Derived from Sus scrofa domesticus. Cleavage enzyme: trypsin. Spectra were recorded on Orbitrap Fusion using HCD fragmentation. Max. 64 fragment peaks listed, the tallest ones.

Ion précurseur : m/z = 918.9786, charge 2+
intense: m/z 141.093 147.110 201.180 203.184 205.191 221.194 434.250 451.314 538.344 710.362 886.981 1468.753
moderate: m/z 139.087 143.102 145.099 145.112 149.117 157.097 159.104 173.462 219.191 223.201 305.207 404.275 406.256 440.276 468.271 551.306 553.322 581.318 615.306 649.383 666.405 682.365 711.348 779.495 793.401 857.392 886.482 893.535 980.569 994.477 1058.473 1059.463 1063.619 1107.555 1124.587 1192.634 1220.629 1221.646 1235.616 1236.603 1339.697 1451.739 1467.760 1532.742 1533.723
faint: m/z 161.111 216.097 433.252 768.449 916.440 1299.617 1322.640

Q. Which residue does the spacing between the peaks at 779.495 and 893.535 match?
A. Spacing 114.040 -> asparagine (N), residue mass 114.043.

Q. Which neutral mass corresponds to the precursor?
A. Take the m/z, subtract 1.00728, multiply what remains by 2, and you get 1835.943 Da.

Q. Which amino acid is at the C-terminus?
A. Lysine (K)

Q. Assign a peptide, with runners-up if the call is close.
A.
1. (+304.21)-EFEM(+15.99)SNLQSK(+304.21) (99%)

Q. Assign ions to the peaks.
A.
m/z 434.250: b1
m/z 886.981: precursor-CH4SO^2
m/z 710.362: b3
m/z 451.314: y1
m/z 538.344: y2
m/z 581.318: b2
m/z 994.477: b6-CH4SO
m/z 553.322: a2
m/z 1107.555: b7-CH4SO
m/z 793.401: b4-CH4SO
m/z 666.405: y3
m/z 682.365: a3
m/z 1235.616: b8-CH4SO
m/z 1058.473: b6
m/z 779.495: y4
m/z 649.383: y3-NH3
m/z 1192.634: y8-CH4SO
m/z 406.256: a1
m/z 857.392: b4
m/z 980.569: y6
m/z 893.535: y5
m/z 1322.640: b9-CH4SO
m/z 1299.617: b8

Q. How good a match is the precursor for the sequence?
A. The calculated m/z equals 918.9847; accordingly, the error equals -6.7 ppm.

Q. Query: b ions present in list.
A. b1, b2, b3, b4, b6 and b8.

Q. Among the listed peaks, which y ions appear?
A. y1, y2, y3, y4, y5 and y6.

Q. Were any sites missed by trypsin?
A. Missed cleavages: none.